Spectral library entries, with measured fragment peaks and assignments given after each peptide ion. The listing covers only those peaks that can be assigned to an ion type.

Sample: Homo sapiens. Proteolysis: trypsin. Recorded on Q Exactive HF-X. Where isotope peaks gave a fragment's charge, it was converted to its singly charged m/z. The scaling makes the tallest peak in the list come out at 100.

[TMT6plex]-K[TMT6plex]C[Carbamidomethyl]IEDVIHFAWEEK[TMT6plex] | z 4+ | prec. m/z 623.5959
110.072 / 57 (immonium H)
120.081 / 15 (immonium F)
159.092 / 10 (immonium W)
230.171 / 15 (tag ion)
257.141 / 2 (int HF-CO)
285.136 / 3 (int HF)
376.277 / 11 (y1)
487.310 / 2 (y2-H2O)
505.320 / 12 (y2)
616.351 / 3 (y3-H2O)
634.363 / 12 (y3)
747.461 / 1 (b2)
803.416 / 2 (y4-NH3)
820.443 / 12 (y4)
832.549 / 2 (a3)
860.545 / 2 (b3)
891.480 / 9 (y5)
989.587 / 4 (b4)
1038.549 / 3 (y6)
1104.615 / 100 (b5)
1175.689 / 4 (a6)
1203.684 / 65 (b6)
1288.773 / 6 (a7)
1316.768 / 49 (b7)
1425.832 / 2 (a8)
1453.827 / 8 (b8)
ID confidence: confident

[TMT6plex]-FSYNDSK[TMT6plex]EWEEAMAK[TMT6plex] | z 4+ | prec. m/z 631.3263
102.055 / 17 (immonium E)
104.053 / 17 (immonium M)
120.081 / 14 (immonium F)
136.076 / 22 (immonium Y)
159.092 / 47 (immonium W)
230.171 / 100 (tag ion)
241.082 / 5 (int EE-H2O)
259.093 / 7 (int EE)
298.119 / 4 (int EW-H2O)
316.130 / 5 (int EW)
349.244 / 5 (a1)
376.276 / 64 (y1)
377.239 / 11 (b1)
445.301 / 5 (int SK[TMT6plex])
447.314 / 90 (y2)
464.272 / 20 (b2)
487.309 / 5 (int K[TMT6plex]E)
574.341 / 5 (int SK[TMT6plex]E)
578.354 / 38 (y3)
599.341 / 6 (a3)
627.336 / 8 (b3)
649.392 / 17 (y4)
741.378 / 6 (b4)
778.435 / 8 (y5)
856.406 / 17 (b5)
1272.701 / 12 (a7)
1283.676 / 5 (b7-NH3)
1300.697 / 29 (b7)
1401.744 / 27 (a8)
1412.719 / 7 (b8-NH3)
1429.740 / 69 (b8)
1587.821 / 16 (a9)
1615.814 / 21 (b9)
1716.868 / 8 (a10)
1744.863 / 22 (b10)
1845.909 / 9 (a11)
1873.905 / 19 (b11)
ID confidence: confident